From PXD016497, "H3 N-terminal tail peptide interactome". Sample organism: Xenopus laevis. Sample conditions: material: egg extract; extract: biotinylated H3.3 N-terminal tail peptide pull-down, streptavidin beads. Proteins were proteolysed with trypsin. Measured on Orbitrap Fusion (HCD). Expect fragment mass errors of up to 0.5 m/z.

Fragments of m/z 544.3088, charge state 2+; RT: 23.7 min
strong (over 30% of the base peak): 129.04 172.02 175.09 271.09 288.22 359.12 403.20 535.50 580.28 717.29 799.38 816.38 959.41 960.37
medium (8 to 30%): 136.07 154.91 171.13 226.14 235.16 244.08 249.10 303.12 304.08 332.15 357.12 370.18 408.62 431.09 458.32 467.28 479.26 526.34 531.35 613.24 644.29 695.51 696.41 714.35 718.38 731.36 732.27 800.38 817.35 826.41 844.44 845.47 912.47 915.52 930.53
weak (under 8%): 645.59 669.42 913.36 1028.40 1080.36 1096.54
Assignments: 175.09 -> y1 | 288.22 -> y2 | 531.35 -> y4 | 644.29 -> y5 | 731.36 -> y6 | 844.44 -> y7 | 959.41 -> y8 | 244.08 -> b2 | 357.12 -> b3 | 800.38 -> b7 | 271.09 -> y2-NH3 | 714.35 -> y6-NH3 | 826.41 -> y7-H2O | 226.14 -> b2-H2O | 669.42 -> b6-NH3 | 535.50 -> prec-H2O++ | 732.27 -> y6 isotope | 845.47 -> y7 isotope
Best hit: KDLSIENLR
Match confidence: 99%
Modified residues: none | Formula: C46H82N14O16 | Theoretical neutral mass: 1086.6033 Da | Precursor mass error: -0.3 ppm | Cleavages seen: 7 of 8 | Precursor neutral mass: 1086.603 Da